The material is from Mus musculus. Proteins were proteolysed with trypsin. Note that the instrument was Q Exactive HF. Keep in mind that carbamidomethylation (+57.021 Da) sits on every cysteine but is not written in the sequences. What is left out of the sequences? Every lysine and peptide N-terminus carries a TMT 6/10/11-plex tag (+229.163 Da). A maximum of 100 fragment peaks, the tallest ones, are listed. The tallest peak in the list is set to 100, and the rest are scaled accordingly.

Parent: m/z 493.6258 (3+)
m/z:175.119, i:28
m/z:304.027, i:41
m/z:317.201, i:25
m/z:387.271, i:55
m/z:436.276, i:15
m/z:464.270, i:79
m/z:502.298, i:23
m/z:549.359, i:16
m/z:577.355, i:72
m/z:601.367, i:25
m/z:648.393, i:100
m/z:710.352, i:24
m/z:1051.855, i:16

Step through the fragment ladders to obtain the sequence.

Precursor m/z 493.6258, charge 3+, neutral mass 1477.856 Da.

Beginning at water plus a proton (19.018), read the y ions from the C-terminus:
y1 175.119: +156.101 = R
y3 387.271: +212.152 = possibly L/I + V
y4 502.298: +115.027 = D
y5 601.367: +99.069 = V
Subtract the last y ion from the whole peptide (MH+): 877.50 = a gap of unknown composition

b ions, from the N-terminus, starting at a proton (1.007):
b1 317.201: +316.194 = S with the terminal +229.16
b2 464.270: +147.069 = F
b3 577.355: +113.085 = L/I
b4 648.393: +71.038 = A

Joining the ladders at b 648.393 and y 601.367: 230.11 = possibly E + T, or M + V

The steps fix SFLA<gap 230.11>VD<gap 212.152>R, where a mass stands for residues that they leave open. L = Leu or Ile.

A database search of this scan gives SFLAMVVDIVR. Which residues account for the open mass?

MV weighs 230.109, for the gap of 230.11.
IV weighs 212.152, for the gap of 212.152.
Its calculated mass is 1477.853 Da, and the precursor gives 1477.856.

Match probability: 99%
Ions assigned:
175.119 y1
317.201 b1
387.271 y3
436.276 a2
464.270 b2
502.298 y4
549.359 a3
577.355 b3
601.367 y5
648.393 b4